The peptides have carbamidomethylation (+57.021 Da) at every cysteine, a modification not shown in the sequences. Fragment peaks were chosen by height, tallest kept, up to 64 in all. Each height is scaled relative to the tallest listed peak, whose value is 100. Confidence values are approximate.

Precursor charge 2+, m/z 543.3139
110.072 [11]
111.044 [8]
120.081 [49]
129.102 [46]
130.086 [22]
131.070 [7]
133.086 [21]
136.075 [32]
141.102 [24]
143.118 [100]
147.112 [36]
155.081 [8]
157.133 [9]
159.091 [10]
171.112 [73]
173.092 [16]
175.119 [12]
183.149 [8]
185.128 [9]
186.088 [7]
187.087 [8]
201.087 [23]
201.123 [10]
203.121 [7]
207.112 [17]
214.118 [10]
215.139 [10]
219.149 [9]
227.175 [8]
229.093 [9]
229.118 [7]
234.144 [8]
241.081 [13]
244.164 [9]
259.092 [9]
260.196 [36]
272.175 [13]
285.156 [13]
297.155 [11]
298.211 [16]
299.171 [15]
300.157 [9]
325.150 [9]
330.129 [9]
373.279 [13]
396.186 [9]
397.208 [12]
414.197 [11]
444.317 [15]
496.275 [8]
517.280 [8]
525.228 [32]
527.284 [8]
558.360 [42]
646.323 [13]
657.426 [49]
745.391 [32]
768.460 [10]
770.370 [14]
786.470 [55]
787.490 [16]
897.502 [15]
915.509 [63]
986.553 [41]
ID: VAEEVNAILK [near certain, 99%]
Modifications: none
Monoisotopic mass: 1084.6128 Da
Error: +0.4 ppm
Assigned peaks: 129.102 y1-H2O, 130.086 y1-NH3, 143.118 a2, 147.112 y1, 157.133 AI-CO internal, 171.112 b2, 173.092 AE-CO internal, 185.128 AI internal, 186.088 NA internal, 201.087 AE internal, 201.123 EV-CO internal, 214.118 VN internal, 227.175 IL internal, 229.118 EV internal, 241.081 EE-H2O internal, 259.092 EE internal, 260.196 y2, 285.156 VNA internal, 298.211 AIL internal, 299.171 NAI internal, 300.157 b3, 330.129 AEE internal, 373.279 y3, 414.197 EVNA internal, 444.317 y4, 558.360 y5, 657.426 y6, 768.460 y7-H2O, 786.470 y7, 897.502 y8-H2O, 915.509 y8, 986.553 y9

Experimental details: Source organism: Homo sapiens. Which fragmentation method? HCD.